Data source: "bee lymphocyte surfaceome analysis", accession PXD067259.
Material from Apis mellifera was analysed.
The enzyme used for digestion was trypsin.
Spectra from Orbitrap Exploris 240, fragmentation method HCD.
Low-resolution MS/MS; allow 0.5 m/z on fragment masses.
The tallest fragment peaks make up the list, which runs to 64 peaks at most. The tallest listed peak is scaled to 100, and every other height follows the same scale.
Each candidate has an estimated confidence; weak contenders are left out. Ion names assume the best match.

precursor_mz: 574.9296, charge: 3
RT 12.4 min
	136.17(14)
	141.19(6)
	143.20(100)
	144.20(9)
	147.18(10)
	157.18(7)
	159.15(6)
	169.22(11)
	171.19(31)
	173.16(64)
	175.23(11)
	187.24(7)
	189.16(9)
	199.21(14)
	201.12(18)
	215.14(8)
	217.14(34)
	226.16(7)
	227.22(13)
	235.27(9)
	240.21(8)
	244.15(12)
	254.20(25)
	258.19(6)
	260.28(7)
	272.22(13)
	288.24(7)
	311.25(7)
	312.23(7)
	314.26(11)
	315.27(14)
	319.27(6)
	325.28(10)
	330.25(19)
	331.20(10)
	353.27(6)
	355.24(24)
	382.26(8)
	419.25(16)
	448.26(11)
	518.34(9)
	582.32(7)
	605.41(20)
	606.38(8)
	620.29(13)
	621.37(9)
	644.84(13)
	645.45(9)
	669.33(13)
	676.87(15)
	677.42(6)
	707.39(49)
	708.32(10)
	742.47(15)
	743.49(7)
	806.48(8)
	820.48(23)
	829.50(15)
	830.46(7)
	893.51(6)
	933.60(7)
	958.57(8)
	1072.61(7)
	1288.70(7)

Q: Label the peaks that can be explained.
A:
136.17: Imm-Y
143.20: a2
157.18: y1-H2O
171.19: b2
175.23: y1
244.15: a3
254.20: b3-H2O
272.22: b3
353.27: b4-H2O
419.25: y3
582.32: y4
669.33: y5
676.87: y11^2
806.48: y6
893.51: y7

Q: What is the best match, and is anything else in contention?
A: GITVSENESHSYPM[+15.9949]R (0.99)

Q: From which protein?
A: Larval-specific very high density lipoprotein precursor (726182, A0A7M6UWP8), residues 1431 to 1445.